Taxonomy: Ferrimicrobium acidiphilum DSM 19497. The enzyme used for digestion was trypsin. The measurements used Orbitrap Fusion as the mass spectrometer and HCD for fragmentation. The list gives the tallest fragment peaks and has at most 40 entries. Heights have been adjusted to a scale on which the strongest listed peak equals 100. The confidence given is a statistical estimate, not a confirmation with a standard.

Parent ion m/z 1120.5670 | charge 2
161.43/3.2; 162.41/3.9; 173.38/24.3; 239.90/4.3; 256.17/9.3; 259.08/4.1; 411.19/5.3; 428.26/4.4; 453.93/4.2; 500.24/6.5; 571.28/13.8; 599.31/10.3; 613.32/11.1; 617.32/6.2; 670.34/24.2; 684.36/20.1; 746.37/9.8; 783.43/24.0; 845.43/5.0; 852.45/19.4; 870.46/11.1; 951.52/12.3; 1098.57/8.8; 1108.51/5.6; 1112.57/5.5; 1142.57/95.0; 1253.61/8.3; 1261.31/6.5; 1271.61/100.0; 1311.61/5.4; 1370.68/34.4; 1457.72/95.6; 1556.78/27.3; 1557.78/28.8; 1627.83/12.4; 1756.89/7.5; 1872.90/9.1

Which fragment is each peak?
617.32,y5
746.37,y6
845.43,y7
1142.57,y10
1271.61,y11
1370.68,y12
1457.72,y13
1556.78,y14
1627.83,y15
1756.89,y16
256.17,b3
613.32,b6
684.36,b7
783.43,b8
870.46,b9
1098.57,b11
599.31,y5-H2O
1253.61,y11-H2O
852.45,b9-H2O
951.52,b10-H2O
1557.78,y14 13C

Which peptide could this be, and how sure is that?
AIAIDEAVSVEPAEVQ(deam)AEIER (confidence 0.98)

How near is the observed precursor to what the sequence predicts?
From the calculated m/z, 1120.5683, an error of -1.1 ppm follows.

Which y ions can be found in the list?
y5, y6, y7, y10, y11, y12, y13, y14, y15 and y16.

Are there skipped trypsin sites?
No site was missed.